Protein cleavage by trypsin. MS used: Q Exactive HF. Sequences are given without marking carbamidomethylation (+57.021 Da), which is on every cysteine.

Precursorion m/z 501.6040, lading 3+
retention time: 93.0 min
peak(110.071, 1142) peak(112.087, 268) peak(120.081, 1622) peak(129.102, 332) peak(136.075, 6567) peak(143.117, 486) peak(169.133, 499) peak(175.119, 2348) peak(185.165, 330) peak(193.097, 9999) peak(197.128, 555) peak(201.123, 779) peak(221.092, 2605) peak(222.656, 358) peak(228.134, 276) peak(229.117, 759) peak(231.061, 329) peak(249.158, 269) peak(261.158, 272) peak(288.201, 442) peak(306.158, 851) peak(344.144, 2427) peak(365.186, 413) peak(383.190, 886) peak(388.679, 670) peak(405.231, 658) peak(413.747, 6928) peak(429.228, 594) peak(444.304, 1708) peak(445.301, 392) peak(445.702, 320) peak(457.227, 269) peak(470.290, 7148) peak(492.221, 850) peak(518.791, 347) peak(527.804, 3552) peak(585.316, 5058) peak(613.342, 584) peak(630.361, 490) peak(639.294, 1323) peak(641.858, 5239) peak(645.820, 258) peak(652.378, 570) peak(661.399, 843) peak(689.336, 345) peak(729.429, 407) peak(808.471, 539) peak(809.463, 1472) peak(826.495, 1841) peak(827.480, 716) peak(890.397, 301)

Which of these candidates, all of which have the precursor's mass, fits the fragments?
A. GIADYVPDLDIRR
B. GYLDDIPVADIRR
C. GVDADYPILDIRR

Result: B, GYLDDIPVADIRR.

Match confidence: 0.99
Labelled peaks: R-NH3 immonium (112.087), Y immonium (136.075), PV-CO internal (169.133), y1 (175.119), a2 (193.097), PV internal (197.128), LD-CO internal (201.123), b2 (221.092), y3++ (222.656), LD internal (229.117), DD internal (231.061), LDD internal (344.144), PVAD internal (383.190), y7-NH3++ (405.231), y7++ (413.747), y3 (444.304), LDDI internal (457.227), y8++ (470.290), y9++ (527.804), y10++ (585.316), y5-NH3 (613.342), y5 (630.361), y11++ (641.858), PVADIR internal (652.378), y6 (729.429), y7-H2O (808.471), y7-NH3 (809.463), y7 (826.495)